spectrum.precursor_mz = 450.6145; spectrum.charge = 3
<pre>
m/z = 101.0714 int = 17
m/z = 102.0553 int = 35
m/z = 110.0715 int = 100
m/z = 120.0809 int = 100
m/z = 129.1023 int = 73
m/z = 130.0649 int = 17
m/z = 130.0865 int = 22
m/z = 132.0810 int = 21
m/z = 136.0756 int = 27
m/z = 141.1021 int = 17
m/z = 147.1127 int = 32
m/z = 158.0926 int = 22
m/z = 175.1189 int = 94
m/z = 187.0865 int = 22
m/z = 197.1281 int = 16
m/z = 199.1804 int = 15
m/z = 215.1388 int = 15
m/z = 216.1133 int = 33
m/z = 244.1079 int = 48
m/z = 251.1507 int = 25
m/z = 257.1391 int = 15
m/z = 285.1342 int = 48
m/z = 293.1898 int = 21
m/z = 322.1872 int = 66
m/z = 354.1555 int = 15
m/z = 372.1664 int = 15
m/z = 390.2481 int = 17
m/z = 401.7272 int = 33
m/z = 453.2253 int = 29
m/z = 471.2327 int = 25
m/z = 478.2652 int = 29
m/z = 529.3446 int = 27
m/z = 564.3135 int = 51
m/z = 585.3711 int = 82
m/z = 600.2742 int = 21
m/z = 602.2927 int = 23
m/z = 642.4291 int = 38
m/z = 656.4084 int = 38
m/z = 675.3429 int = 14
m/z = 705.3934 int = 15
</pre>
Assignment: KLESLHLQLIR
Estimated probability: 0.90
Modified residues: none; Chemical formula: C61H108N18O16; Precursor mass error: +1.9 ppm; Share of listed intensity explained: 25%; Bonds covered: 4 of 10; From protein: BEN domain-containing protein 3 (BEND3, Q5T5X7); Location: 298-308; Species: Homo sapiens; Observed mass: 1348.822 Da
Annotated peaks: 101.0714 (Imm-Q), 102.0553 (Imm-E), 110.0715 (Imm-H), 158.0926 (y1-NH3), 175.1189 (y1), 390.2481 (y6²⁺), 529.3446 (y4), 642.4291 (y5)

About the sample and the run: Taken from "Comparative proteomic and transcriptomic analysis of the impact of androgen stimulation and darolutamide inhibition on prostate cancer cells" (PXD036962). This one is from Homo sapiens. Experimental condition: strain: VCaP; material: prostate cancer cell line. Protease used: trypsin. Instrument = Q Exactive Plus; fragmentation = HCD.